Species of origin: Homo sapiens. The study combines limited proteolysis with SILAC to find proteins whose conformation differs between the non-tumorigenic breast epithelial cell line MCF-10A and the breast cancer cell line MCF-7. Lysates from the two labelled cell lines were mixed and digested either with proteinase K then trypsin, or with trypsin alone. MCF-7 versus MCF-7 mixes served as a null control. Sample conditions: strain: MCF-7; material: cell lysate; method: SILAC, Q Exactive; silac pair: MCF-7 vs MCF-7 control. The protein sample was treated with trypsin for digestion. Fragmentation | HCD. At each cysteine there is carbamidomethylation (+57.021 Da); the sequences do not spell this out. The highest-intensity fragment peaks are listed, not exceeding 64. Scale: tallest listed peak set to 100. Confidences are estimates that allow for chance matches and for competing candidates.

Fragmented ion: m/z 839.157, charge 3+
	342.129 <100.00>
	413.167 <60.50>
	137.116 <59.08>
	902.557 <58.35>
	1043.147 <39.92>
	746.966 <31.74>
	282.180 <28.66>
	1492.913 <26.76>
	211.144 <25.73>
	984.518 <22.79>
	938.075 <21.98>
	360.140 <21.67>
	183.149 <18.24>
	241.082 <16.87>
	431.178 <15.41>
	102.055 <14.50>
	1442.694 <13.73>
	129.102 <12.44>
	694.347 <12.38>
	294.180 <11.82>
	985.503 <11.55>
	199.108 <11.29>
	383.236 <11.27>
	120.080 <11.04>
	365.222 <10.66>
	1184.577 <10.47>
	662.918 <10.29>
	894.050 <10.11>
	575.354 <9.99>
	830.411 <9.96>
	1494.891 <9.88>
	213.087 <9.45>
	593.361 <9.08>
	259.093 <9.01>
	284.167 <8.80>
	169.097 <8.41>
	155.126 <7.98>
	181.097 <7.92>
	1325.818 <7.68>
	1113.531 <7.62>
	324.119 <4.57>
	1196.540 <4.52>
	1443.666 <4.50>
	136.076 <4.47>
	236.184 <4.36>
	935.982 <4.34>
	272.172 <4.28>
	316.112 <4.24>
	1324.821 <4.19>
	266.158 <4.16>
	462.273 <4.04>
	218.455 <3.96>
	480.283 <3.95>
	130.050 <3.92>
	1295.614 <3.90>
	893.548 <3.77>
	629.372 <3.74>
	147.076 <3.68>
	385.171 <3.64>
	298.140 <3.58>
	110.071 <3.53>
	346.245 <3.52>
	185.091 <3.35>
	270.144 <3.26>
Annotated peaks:
- 346.245: y3 +KAK
- 1324.821: y12
- 662.918: y12++
- 1492.913: y14 +PA
- 746.966: y14++
- 902.557: y17++ +PTI
- 938.075: y18++ +A
- 1043.147: y20++ +PL
- 130.050: b1 +(ac)-S
- 259.093: b2 +E
- 360.140: b3 +T
- 431.178: b4 +A
- 129.102: y1-H2O
- 893.548: y17-H2O++
- 894.050: y17-NH3++
- 241.082: b2-H2O
- 342.129: b3-H2O
- 413.167: b4-H2O
- 694.347: b7-H2O
- 102.055: a1
- 169.097: internal AP
- 181.097: internal PT-H2O
- 183.149: internal PL-CO
- 199.108: internal PT
- 211.144: internal PL
- 270.144: internal TAP
- 282.180: internal APL
- 298.140: internal PAE
- 480.283: internal PLAPT
- 593.361: internal PLAPTI
Peptide candidates:
1. (ac)-SETAPLAPTIPAPAEKTPVKKKAK, probability 0.90
Elemental formula: C114H195N29O34
Monoisotopic mass: 2514.4421 Da
Explained intensity: 66%
Cleavages seen: 9 of 23
Protein: Histone H1.3 (H1-3, P16402)
Position in protein: 2-25
Species: Homo sapiens
Order not fixed by the main ion series: P5-L6, P8-I10, P11-A12, P13-K21, K22-K24